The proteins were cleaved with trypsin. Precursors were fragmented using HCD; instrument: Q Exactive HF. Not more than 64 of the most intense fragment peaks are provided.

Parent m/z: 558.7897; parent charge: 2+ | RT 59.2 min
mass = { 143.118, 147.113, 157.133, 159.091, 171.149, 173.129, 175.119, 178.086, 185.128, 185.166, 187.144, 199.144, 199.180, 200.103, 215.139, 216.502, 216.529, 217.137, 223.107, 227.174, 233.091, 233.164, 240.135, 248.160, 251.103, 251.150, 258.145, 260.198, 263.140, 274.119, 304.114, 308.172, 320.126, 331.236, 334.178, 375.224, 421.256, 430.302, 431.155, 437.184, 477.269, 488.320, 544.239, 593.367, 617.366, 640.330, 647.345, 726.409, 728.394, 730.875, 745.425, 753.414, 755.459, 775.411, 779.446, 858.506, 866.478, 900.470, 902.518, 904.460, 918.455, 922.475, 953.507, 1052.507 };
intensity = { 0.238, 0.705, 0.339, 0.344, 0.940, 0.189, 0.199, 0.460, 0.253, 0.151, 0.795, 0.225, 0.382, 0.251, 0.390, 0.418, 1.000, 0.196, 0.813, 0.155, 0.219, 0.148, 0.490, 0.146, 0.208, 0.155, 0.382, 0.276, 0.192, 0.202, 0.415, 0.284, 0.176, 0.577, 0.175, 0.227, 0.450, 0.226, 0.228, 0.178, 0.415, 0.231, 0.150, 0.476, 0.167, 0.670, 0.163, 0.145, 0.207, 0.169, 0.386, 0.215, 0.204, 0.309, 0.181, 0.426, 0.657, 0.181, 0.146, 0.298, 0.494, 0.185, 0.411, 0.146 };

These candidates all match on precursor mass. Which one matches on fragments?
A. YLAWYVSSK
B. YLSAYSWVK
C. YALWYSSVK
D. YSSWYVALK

Option D. How many b and y ions match? 2 for A, 2 for B, 2 for C and 9 for D.

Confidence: very high
Peak identities:
a2 223.107
y1 147.113
y7 866.478
y3 331.236
y5 593.367
y8 953.507
imm. W 159.091
y2 260.198
y4 430.302
b2-H2O 233.091
b2 251.103
y6 779.446
internal-SWY 437.184
b3-H2O 320.126
internal-YVA 334.178